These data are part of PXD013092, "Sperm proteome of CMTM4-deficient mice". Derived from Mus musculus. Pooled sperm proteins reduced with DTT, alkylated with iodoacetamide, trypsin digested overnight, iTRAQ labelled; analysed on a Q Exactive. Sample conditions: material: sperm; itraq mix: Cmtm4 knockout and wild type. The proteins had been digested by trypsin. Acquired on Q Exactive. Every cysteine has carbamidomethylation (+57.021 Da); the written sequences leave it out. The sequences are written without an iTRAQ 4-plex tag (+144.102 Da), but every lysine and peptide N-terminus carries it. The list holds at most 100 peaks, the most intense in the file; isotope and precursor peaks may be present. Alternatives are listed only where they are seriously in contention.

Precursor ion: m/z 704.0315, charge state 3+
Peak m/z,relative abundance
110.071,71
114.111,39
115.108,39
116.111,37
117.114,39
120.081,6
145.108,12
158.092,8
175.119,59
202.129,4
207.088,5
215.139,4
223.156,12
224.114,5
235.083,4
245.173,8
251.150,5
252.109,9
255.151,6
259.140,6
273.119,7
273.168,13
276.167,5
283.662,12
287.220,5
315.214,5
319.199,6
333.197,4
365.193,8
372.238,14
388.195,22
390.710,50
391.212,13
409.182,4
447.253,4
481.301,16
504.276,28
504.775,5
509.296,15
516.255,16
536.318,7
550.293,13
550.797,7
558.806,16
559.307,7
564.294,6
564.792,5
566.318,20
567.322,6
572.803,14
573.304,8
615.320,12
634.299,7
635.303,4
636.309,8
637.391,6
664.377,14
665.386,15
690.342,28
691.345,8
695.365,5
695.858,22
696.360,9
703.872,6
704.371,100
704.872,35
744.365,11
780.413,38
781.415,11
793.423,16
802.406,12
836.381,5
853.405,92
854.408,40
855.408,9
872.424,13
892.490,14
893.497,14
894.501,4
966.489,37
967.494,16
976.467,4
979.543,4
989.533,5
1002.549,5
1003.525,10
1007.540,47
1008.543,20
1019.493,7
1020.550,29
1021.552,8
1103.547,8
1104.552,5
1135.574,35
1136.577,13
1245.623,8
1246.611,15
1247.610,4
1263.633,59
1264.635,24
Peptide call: GLGHGVDLNHIYGETLDR (99%)
Calculated monoisotopic mass: 2109.0725 Da | Error: +0.1 ppm | Bond coverage: 14 of 17 | Organism: Mus musculus | Precursor neutral mass: 2109.073 Da | Stretches of unproven order: G13-E14, T15-D17
Peaks accounted for: 110.071: immonium H; 114.111: reporter; 115.108: reporter; 116.111: reporter; 117.114: reporter; 145.108: tag ion; 158.092: y1-17; 175.119: y1; 202.129: b1; 215.139: int(TL); 223.156: int(HI-28); 224.114: int(NH-28); 251.150: int(HI); 252.109: int(NH); 255.151: b4^2+; 273.119: y2-17; 283.662: b5^2+; 287.220: a2; 315.214: b2; 333.197: b6^2+; 365.193: int(LNH); 372.238: b3; 390.710: b7^2+; 391.212: b7^2+ M+1; 409.182: int(HGVD); 447.253: b8^2+; 481.301: a4; 504.276: y4; 509.296: b4; 564.294: b10-17^2+; 564.792: b10-17^2+ M+1; 566.318: b5; 567.322: b5 M+1; 572.803: b10^2+; 573.304: b10^2+ M+1; 637.391: a6; 665.386: b6; 690.342: y6; 691.345: y6 M+1; 780.413: b7; 781.415: b7 M+1; 836.381: y7-17; 853.405: y7; 854.408: y7 M+1; 855.408: y7 M+2; 966.489: y8; 967.494: y8 M+1; 979.543: a9; 989.533: b9-18; 1007.540: b9; 1008.543: b9 M+1; 1103.547: y9; 1104.552: y9 M+1